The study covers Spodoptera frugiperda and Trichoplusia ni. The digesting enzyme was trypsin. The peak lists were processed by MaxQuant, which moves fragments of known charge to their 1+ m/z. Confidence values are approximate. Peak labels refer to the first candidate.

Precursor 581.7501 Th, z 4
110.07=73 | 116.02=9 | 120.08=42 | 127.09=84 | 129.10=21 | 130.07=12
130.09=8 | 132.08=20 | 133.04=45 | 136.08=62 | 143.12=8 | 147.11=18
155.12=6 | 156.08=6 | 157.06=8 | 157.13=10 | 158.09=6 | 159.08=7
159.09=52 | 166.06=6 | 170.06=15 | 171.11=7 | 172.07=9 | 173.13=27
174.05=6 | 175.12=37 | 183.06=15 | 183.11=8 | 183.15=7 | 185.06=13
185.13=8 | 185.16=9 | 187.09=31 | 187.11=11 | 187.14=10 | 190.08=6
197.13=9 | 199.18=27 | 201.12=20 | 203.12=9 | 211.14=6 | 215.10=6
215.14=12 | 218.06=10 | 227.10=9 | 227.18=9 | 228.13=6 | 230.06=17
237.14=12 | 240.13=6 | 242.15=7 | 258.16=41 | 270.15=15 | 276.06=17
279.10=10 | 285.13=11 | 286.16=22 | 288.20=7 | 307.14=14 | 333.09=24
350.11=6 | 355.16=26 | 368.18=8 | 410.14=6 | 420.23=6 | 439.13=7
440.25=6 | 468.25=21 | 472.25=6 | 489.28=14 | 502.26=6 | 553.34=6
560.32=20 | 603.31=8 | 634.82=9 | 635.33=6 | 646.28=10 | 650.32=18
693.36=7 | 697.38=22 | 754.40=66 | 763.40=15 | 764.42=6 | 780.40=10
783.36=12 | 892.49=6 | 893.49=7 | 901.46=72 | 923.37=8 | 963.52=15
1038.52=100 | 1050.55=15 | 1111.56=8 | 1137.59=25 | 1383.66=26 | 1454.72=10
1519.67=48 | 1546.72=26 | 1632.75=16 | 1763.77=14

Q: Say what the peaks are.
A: 175.12 is y(1) +R; 288.20 is y(2) +L; 489.28 is y(4) +NS; 560.32 is y(5) +A; 697.38 is y(6) +H; 754.40 is y(7) +G; 901.46 is y(8) +F; 1038.52 is y(9) +H; 1137.59 is y(10) +V; 634.82 is y(11)(2+) +M; 1383.66 is y(12) +D; 1546.72 is y(13) +Y; 1763.77 is y(15) +GC(cam); 286.16 is b(2) +VW; 158.09 is y(1)-NH3; 472.25 is y(4)-NH3; 258.16 is a(2); 173.13 is int(SL-CO); 183.11 is int(SL-H2O); 201.12 is int(SL); 218.06 is int(GC(cam)); 237.14 is int(VH); 276.06 is int(C(cam)D); 279.10 is int(YD); 285.13 is int(HF); 333.09 is int(C(cam)DG); 368.18 is int(MVH); 410.14 is int(YDM); 439.13 is int(C(cam)YD); 110.07 is immonium H; 120.08 is immonium F; 133.04 is immonium C(cam); 136.08 is immonium Y; 159.09 is immonium W

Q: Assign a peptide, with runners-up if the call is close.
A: VWC(cam)DGC(cam)YDMVHFGHANSLR
Confidence: 99%
Lower-ranked matches: none

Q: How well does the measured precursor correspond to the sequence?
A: The calculated m/z is 581.7503, so the error is -0.4 ppm.

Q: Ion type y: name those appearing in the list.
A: y1, y2, y4, y5, y6, y7, y8, y9, y10, y11, y12, y13 and y15.

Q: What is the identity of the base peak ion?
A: The signal at m/z 1038.52 corresponds to y(9), namely the last 9 residues (HFGHANSLR), charge 1+.

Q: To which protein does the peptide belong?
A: ethanolamine-phosphate cytidylyltransferase (LOC126910649, A0A2H1V870, Spodoptera frugiperda), residues 13 to 31; it is shared, with other genes numbering 1.